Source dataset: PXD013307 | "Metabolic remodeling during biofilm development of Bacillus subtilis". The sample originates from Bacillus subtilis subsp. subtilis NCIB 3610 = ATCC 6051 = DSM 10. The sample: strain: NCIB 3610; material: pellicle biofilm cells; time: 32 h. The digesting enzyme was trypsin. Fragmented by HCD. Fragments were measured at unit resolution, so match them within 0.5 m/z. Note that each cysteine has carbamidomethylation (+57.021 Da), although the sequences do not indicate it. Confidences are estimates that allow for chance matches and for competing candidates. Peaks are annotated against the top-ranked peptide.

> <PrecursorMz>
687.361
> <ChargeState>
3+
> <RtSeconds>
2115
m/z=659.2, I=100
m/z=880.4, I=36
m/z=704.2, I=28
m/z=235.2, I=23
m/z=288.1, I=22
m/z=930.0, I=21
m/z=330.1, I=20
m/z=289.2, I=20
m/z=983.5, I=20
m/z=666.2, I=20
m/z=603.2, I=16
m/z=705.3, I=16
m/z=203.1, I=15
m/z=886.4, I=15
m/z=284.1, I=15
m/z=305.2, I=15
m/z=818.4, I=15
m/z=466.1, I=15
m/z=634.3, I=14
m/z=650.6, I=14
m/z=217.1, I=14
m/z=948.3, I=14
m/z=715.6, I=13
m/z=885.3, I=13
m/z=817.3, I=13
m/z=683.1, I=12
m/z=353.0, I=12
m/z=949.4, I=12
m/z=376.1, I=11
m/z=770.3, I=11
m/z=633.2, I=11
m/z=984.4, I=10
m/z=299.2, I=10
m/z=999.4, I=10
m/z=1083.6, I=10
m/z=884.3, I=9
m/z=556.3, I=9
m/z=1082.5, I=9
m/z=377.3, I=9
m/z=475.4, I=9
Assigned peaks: 203.1 b(2) | 284.1 b(3)-H2O | 475.4 y(3) | 633.2 y(5) | 659.2 y(11)^2+ | 715.6 y(12)^2+ | 770.3 y(6) | 880.4 y(15)^2+ | 884.3 y(7) | 983.5 y(8) | 984.4 y(8) isotope | 1082.5 y(9)
Candidate sequences:
1) TTVSELLPHVVNHGTYHR (99%)
Theoretical neutral mass: 2059.0599 Da
Share of listed intensity explained: 38%
Cleavages seen: 10 of 17
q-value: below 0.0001
Protein: Protein DinB (dinB, Q02886)
Order taken from the database: S4-L6, P8-H9, G14-T15, Y16-R18